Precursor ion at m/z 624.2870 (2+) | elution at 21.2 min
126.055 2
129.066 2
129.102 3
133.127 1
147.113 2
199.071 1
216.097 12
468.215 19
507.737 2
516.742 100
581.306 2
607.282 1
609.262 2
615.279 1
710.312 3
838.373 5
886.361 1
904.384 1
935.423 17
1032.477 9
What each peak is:
m/z 129.07: int GA
m/z 129.10: y1-18
m/z 147.11: y1
m/z 199.07: b2-17
m/z 216.10: b2
m/z 468.22: y9^2+
m/z 507.74: y10-18^2+
m/z 516.74: y10^2+
m/z 609.26: y5
m/z 615.28: parent-18^2+
m/z 710.31: y6
m/z 838.37: y8
m/z 935.42: y9
m/z 1032.48: y10
Proposed peptide: TNPPGATSSC(cam)QK, firm
Modifications: carbamidomethylation on C10
Molecular formula: C49H82N16O20S
Theoretical neutral mass: 1246.5612 Da
Bonds covered: 6 of 11
Protein: General vesicular transport factor p115 (USO1, O60763)
Protein positions: 294-305
Stretches of unproven order: T1-N2, G5-A6, S8-Q11

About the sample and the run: The sample comes from Homo sapiens. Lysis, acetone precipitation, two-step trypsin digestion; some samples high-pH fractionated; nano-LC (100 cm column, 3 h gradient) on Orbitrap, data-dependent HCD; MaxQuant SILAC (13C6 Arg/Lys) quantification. The sample: strain: HCA2-hTert; material: primary fibroblasts; genotype: wild type; treatment: heavy SILAC labeling (13C6 Arg, 13C6 Lys); time: 4 days of labeling; medium: SILAC MEM with 15% dialyzed FBS; setting: confluent quiescent culture; fraction: 2. Fragmented by HCD.